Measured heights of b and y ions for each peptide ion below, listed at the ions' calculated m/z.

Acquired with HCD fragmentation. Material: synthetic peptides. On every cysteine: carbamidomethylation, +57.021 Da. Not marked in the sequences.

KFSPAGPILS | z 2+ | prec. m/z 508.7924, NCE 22
(106.050,360) [y1]
(219.134,999) [y2]
(276.171,80) [b2]
(343.187,569) [b7^2]
(363.203,250) [b3]
(399.729,689) [b8^2]
(429.271,60) [y4]
(456.271,799) [b9^2]
(486.292,60) [y5]
(531.293,70) [b5]
(588.314,110) [b6]
(654.382,90) [y7]
(685.367,10) [b7]
(741.414,30) [y8]
(798.451,999) [b8]
(911.535,200) [b9]

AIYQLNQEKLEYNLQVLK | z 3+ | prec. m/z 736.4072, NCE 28
(147.113,60) [y1]
(185.128,200) [b2]
(260.197,90) [y2]
(348.192,40) [b3]
(359.265,70) [y3]
(476.250,40) [b4]
(487.324,60) [y4]
(589.334,30) [b5]
(600.408,40) [y5]
(624.372,40) [y10^2]
(688.893,30) [y11^2]
(703.377,10) [b6]
(714.451,90) [y6]
(752.922,40) [y12^2]
(809.944,320) [y13^2]
(866.486,609) [y14^2]
(877.514,250) [y7]
(930.515,330) [y15^2]
(960.479,20) [b8]
(1006.557,140) [y8]
(1012.047,999) [y16^2]
(1068.589,20) [y17^2]
(1088.573,20) [b9]
(1119.641,110) [y9]
(1201.658,10) [b10]
(1247.736,60) [y10]
(1376.778,30) [y11]
(1618.880,20) [y13]

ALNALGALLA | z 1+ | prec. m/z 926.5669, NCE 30
(185.128,83) [b2]
(203.139,52) [y2]
(299.171,624) [b3]
(370.208,999) [b4]
(483.293,229) [b5]
(540.314,198) [b6]
(611.351,718) [b7]
(724.435,354) [b8]
(837.519,62) [b9]

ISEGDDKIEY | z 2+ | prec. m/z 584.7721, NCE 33
(182.081,999) [y1]
(201.123,909) [b2]
(311.124,70) [y2]
(330.166,20) [b3]
(373.172,30) [b7^2]
(387.187,20) [b4]
(424.208,40) [y3]
(502.214,50) [b5]
(552.303,240) [y4]
(617.241,80) [b6]
(667.330,270) [y5]
(745.336,949) [b7]
(782.357,90) [y6]
(839.378,539) [y7]
(858.420,200) [b8]
(968.421,350) [y8]
(987.463,190) [b9]
(1055.453,869) [y9]

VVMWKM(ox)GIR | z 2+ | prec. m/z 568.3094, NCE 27
(175.119,70) [y1]
(199.144,440) [b2]
(310.681,30) [y5^2]
(330.185,110) [b3]
(345.224,50) [y3]
(403.721,130) [y6^2]
(469.241,999) [y7^2]
(492.260,130) [y4]
(516.264,50) [b4]
(518.775,320) [y8^2]
(620.355,270) [y5]
(644.359,20) [b5]
(791.394,10) [b6]
(806.434,320) [y6]
(937.475,539) [y7]
(961.500,30) [b8]
(1036.543,30) [y8]

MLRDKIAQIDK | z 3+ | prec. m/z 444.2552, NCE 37
(147.113,559) [y1]
(201.120,30) [b3^2]
(245.132,100) [b2]
(262.140,859) [y2]
(322.681,40) [b5^2]
(375.224,480) [y3]
(379.223,250) [b6^2]
(401.233,210) [b3]
(414.742,70) [b7^2]
(478.771,30) [b8^2]
(503.282,110) [y4]
(516.260,380) [b4]
(543.817,20) [y9^2]
(574.320,500) [y5]
(592.826,10) [b10^2]
(600.359,80) [y10^2]
(644.355,999) [b5]
(687.404,80) [y6]
(757.439,90) [b6]
(828.476,60) [b7]
(930.525,10) [y8]
(956.535,50) [b8]

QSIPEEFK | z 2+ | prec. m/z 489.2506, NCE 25
(147.113,50) [y1]
(216.098,80) [b2]
(294.181,160) [y2]
(325.163,739) [y5^2]
(329.182,70) [b3]
(381.705,20) [y6^2]
(423.224,40) [y3]
(552.266,60) [y4]
(649.319,999) [y5]
(762.403,110) [y6]
(849.435,60) [y7]

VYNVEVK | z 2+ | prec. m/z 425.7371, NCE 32
(147.113,270) [y1]
(246.181,584) [y2]
(263.139,157) [b2]
(375.224,314) [y3]
(377.182,247) [b3]
(474.292,270) [y4]
(588.335,999) [y5]
(605.293,67) [b5]
(751.398,965) [y6]

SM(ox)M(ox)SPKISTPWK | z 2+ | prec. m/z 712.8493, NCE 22
(147.113,375) [y1]
(235.075,250) [b2]
(333.192,125) [y2]
(430.245,999) [y3]
(469.142,250) [b4]
(531.293,250) [y4]
(595.816,375) [y10^2]
(618.325,250) [y5]
(669.333,125) [y11^2]
(731.409,125) [y6]
(807.374,250) [b7]
(956.556,375) [y8]
(995.454,624) [b9]
(1043.588,250) [y9]
(1190.624,125) [y10]
(1278.586,250) [b11]

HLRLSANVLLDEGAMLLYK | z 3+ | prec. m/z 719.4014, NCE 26
(147.113,70) [y1]
(251.150,30) [b2]
(310.176,90) [y2]
(396.727,240) [b7^2]
(423.260,80) [y3]
(446.262,999) [b8^2]
(502.804,759) [b9^2]
(536.344,30) [y4]
(559.346,320) [b10^2]
(576.802,30) [y10^2]
(616.859,290) [b11^2]
(667.385,80) [y5]
(681.380,130) [b12^2]
(709.891,110) [b13^2]
(738.422,60) [y6]
(745.410,90) [b14^2]
(792.448,130) [b7]
(795.443,260) [y7]
(810.930,70) [b15^2]
(867.472,70) [b16^2]
(891.516,270) [b8]
(924.014,60) [b17^2]
(924.486,220) [y8]
(1004.600,170) [b9]
(1039.513,529) [y9]
(1152.597,460) [y10]
(1265.681,80) [y11]

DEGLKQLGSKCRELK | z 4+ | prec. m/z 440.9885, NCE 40
(147.113,829) [y1]
(245.077,589) [b2]
(260.197,430) [y2]
(302.098,380) [b3]
(307.504,30) [y7^3]
(326.511,50) [y8^3]
(353.189,70) [y5^2]
(389.239,60) [y3]
(415.182,80) [b4]
(417.237,170) [y6^2]
(449.591,70) [y11^3]
(460.753,300) [y7^2]
(489.263,999) [y8^2]
(506.292,70) [y13^3]
(528.788,30) [b10^2]
(545.341,110) [y4]
(545.805,659) [y9^2]
(609.835,330) [y10^2]
(671.336,170) [b6]
(673.882,320) [y11^2]
(705.371,579) [y5]
(730.424,70) [y12^2]
(833.466,170) [y6]
(920.498,100) [y7]
(977.520,390) [y8]
(1090.604,210) [y9]